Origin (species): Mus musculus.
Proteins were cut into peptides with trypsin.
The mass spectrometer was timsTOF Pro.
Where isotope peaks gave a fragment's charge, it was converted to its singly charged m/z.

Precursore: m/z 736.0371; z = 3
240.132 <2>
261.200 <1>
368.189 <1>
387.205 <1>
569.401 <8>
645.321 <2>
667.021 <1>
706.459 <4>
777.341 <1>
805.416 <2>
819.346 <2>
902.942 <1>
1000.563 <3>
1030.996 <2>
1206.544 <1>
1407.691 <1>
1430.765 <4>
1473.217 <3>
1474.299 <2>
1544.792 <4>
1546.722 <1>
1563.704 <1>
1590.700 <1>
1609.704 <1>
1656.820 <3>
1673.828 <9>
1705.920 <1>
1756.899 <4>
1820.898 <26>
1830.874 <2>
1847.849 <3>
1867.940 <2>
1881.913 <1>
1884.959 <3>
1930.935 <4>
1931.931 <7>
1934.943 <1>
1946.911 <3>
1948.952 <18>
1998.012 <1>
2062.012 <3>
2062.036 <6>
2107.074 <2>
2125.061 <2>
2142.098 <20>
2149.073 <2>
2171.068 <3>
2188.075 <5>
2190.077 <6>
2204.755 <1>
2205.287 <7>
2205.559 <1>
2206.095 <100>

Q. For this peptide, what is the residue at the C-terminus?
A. Lysine, written K.

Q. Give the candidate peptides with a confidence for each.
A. GSLQFEDKWDFM(ox)HPIVLK - 99%

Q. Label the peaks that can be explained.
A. 569.401 -> y5; 706.459 -> y6; 1000.563 -> y8; 1544.792 -> y12; 1673.828 -> y13; 1820.898 -> y14; 1948.952 -> y15; 2062.036 -> y16; 2149.073 -> y17; 777.341 -> b7; 1206.544 -> b10; 819.346 -> b13^2; 1847.849 -> b15; 1946.911 -> b16; 1656.820 -> y13-17; 1756.899 -> y14-64; 1884.959 -> y15-64; 1930.935 -> y15-18; 1931.931 -> y15-17; 240.132 -> b3-18; 368.189 -> b4-18; 2206.095 -> precursor